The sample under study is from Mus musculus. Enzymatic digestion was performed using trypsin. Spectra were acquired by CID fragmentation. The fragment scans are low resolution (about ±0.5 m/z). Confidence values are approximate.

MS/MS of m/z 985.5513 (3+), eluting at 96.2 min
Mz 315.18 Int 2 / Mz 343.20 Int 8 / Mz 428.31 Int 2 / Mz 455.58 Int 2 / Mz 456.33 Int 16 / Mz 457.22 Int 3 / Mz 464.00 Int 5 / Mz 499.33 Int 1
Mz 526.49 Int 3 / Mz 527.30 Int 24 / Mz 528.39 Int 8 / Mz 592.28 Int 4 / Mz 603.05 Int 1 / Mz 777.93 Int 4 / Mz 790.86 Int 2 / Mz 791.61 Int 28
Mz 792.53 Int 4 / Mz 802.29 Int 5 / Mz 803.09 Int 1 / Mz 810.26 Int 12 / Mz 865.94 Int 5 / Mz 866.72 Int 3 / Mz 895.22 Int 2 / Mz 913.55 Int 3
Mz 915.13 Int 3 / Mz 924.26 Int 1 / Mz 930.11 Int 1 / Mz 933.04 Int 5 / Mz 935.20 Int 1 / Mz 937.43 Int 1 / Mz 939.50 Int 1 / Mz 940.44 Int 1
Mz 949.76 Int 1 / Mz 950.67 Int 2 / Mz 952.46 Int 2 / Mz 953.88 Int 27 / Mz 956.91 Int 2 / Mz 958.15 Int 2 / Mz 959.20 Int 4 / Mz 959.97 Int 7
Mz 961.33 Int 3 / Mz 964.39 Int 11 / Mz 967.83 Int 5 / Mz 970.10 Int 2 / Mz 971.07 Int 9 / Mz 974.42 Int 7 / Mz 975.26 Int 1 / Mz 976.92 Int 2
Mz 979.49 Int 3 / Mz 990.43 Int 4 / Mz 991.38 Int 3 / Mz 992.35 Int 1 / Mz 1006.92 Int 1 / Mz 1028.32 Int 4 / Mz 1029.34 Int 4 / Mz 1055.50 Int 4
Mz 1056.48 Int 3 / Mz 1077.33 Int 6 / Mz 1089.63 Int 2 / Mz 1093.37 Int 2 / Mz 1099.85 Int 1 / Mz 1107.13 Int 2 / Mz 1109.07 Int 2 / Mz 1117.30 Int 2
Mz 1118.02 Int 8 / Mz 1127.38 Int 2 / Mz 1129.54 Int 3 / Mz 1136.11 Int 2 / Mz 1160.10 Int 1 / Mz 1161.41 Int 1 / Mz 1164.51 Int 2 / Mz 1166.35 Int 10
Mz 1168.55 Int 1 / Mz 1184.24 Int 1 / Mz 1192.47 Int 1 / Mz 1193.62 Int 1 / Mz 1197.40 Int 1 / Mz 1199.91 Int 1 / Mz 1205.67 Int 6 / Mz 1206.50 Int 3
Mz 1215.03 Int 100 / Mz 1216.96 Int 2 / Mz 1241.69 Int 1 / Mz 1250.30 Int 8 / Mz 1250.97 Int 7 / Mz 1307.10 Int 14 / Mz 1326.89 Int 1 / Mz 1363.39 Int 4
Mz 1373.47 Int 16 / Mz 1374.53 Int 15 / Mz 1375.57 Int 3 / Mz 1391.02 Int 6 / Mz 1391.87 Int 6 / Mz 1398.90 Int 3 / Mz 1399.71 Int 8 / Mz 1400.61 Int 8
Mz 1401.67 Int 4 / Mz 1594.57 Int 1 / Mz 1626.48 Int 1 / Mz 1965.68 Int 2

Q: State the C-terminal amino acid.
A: Arginine (R).

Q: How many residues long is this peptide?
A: The peptide has 23 residues.

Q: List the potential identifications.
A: (+229.16)-LLAPPGPDSFK(+229.16)PFTPESLANIER 0.99

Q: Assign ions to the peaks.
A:
- a_1, 315.18
- b_1, 343.20
- a_2, 428.31
- b_2, 456.33
- b_2 isotope, 457.22
- b_3, 527.30
- b_3 isotope, 528.39
- y_19+++, 777.93
- b_11++, 791.61
- y_7, 802.29
- y_20+++, 810.26
- y_13++, 865.94
- b_14++, 964.39
- b_8, 990.43
- b_8 isotope, 991.38
- y_9, 1028.32
- y_9 isotope, 1029.34
- y_10, 1129.54
- y_19++, 1166.35
- y_20-H2O++, 1205.67
- y_20++, 1215.03
- y_21++, 1250.30
- y_22++, 1307.10
- y_12, 1373.47
- y_12 isotope, 1374.53
- b_22++, 1391.02

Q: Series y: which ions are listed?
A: y7, y9, y10, y12, y13, y19, y20, y21 and y22.